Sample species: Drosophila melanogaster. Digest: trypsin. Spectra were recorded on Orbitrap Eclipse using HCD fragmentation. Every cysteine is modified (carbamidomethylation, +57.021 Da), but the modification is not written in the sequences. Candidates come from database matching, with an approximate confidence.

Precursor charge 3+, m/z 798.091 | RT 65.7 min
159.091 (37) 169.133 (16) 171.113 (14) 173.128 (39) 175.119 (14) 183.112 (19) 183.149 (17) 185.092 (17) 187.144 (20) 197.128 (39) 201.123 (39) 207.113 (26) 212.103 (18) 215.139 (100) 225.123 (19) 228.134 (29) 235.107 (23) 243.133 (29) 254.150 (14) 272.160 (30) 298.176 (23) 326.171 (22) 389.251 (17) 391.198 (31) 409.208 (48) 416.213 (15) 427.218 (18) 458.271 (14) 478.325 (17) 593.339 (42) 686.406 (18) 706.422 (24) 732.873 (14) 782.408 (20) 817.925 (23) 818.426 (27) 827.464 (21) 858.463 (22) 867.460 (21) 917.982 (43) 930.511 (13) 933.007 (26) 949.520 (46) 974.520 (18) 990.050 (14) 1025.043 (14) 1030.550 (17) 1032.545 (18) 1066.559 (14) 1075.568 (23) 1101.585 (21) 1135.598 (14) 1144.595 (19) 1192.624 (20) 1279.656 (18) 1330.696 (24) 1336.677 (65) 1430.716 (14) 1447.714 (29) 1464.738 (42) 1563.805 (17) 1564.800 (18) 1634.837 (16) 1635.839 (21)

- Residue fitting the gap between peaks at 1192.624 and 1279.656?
  The two peaks differ by 87.032; this matches serine (S), residue mass 87.032.

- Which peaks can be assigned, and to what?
  a2 = 215.139 | y12 = 1336.677 | y8 = 949.520 | y17++ = 917.982 | y13 = 1464.738 | y5 = 593.339 | internal-TV = 201.123 | internal-TV-CO = 173.128 | Imm-W = 159.091 | internal-TVA = 272.160 | b2 = 243.133 | internal-VQ = 228.134 | y13-NH3 = 1447.714 | y15++ isotope = 818.426 | y6 = 706.422 | y15++ = 817.925 | y20++ = 1075.568 | b3-H2O = 326.171 | y16-H2O++ = 858.463 | y16++ = 867.460 | y15 isotope = 1635.839 | y14++ = 782.408 | y10 = 1192.624 | b2-H2O = 225.123 | internal-TV-H2O = 183.112 | y14 isotope = 1564.800 | y11 = 1279.656 | y18++ = 974.520 | b4-H2O = 427.218 | y3 = 389.251 | y14 = 1563.805 | y15 = 1634.837 | y9 = 1135.598 | y19++ = 1025.043 | y20-H2O++ = 1066.559 | internal-VA = 171.113 | internal-TVA-H2O = 254.150 | y13++ = 732.873

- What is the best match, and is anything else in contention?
  1) ELTTLTVAVQGSGWGWLGFNKK (high)